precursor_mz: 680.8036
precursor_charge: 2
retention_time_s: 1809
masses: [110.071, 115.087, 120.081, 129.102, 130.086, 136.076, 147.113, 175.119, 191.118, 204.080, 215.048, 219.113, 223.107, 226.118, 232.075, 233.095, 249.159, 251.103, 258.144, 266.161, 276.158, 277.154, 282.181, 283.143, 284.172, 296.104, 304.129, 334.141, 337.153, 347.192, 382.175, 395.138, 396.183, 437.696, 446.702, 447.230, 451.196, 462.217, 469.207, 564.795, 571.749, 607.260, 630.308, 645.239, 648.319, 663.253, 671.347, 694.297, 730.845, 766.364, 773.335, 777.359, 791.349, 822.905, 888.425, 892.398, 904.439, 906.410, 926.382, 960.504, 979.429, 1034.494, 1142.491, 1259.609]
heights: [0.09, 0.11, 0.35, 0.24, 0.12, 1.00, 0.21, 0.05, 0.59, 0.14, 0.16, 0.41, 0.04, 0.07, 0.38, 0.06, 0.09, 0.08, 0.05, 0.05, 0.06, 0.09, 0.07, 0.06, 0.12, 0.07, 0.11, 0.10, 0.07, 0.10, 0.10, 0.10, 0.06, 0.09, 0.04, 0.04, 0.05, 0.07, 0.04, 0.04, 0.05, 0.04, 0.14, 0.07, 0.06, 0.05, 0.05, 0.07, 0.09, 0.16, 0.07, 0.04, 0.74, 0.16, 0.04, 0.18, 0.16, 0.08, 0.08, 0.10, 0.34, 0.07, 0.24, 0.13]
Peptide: AFYSTPSC(cam)YHK
Estimated confidence: confident
PTMs: carbamidomethylation on C8; Molecular formula: C62H85N15O18S; Cleavages seen: 9 of 10; Stretches of unproven order: A1-F2
Fragment ions:
y1: 147.113
y2: 284.172
y3: 447.230
y4: 607.260
y5: 694.297
y6: 791.349
y7: 892.398
y7++: 446.702
y8: 979.429
y9: 1142.491
y9++: 571.749
b2: 219.113
b3: 382.175
b4: 469.207
y1-H2O: 129.102
y1-NH3: 130.086
y2-H2O: 266.161
y6-H2O: 773.335
y7-H2O++: 437.696
b4-H2O: 451.196
a2: 191.118
internal YS-CO: 223.107
internal YS: 251.103
internal PSC(cam)YH: 645.239
imm. H: 110.071
imm. F: 120.081
imm. Y: 136.076

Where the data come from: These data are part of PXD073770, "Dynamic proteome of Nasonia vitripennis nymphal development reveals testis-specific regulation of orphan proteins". Sample source (organism): Nasonia vitripennis. Proteins were cut into peptides with trypsin. The instrument in this experiment was Q Exactive HF.